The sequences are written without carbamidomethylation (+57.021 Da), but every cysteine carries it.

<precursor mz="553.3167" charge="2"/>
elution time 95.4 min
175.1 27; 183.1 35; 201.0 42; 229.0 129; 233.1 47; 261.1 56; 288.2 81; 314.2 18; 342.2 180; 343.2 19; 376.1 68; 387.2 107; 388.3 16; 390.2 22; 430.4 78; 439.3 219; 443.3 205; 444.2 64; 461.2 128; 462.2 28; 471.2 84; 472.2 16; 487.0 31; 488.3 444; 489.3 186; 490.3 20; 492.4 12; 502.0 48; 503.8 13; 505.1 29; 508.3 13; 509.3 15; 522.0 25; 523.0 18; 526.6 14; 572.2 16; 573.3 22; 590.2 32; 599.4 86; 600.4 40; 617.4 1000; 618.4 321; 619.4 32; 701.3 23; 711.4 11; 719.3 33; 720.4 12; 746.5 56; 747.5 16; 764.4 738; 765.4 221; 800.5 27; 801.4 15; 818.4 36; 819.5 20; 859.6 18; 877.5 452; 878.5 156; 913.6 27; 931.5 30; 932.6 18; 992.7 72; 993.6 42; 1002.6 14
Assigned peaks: 175.1 (y1); 288.2 (y2); 387.2 (y3); 488.3 (y4); 617.4 (y5); 764.4 (y6); 877.5 (y7); 439.3 (y7^2); 992.7 (y8); 229.0 (b2); 342.2 (b3); 489.3 (b4); 719.3 (b6); 818.4 (b7); 931.5 (b8); 599.4 (y5-H2O); 746.5 (y6-H2O); 471.2 (b4-H2O); 701.3 (b6-H2O); 800.5 (b7-H2O); 913.6 (b8-H2O); 201.0 (a2); 461.2 (a4); 388.3 (y3 M+1); 472.2 (b4-H2O M+1); 490.3 (b4 M+1); 720.4 (b6 M+1); 747.5 (y6-H2O M+1); 765.4 (y6 M+1); 801.4 (b7-H2O M+1); 819.5 (b7 M+1); 878.5 (y7 M+1); 932.6 (b8 M+1); 993.6 (y8 M+1)
Peptide: LDLFETVLR
Probability correct: 99%
PTMs: none
Chemical formula: C51H84N12O15
Calculated mass: 1104.6179 Da
Precursor error: +0.8 ppm
Backbone bonds with an ion: 8 of 8
Observed mass: 1104.619 Da

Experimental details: Species listed for the study: Mesomycoplasma hyopneumoniae 232 and Mycoplasma feriruminatoris. Sample details: strain: 232; material: cells; medium: Hayflick medium without glucose with 0.5% sodium pyruvate; time: 48 h growth. Peptides were generated by digestion with trypsin. Mass spectrometer: LTQ Orbitrap Velos. Fragmentation method: CID. Fragment masses are of low resolution, good to about 0.5 m/z.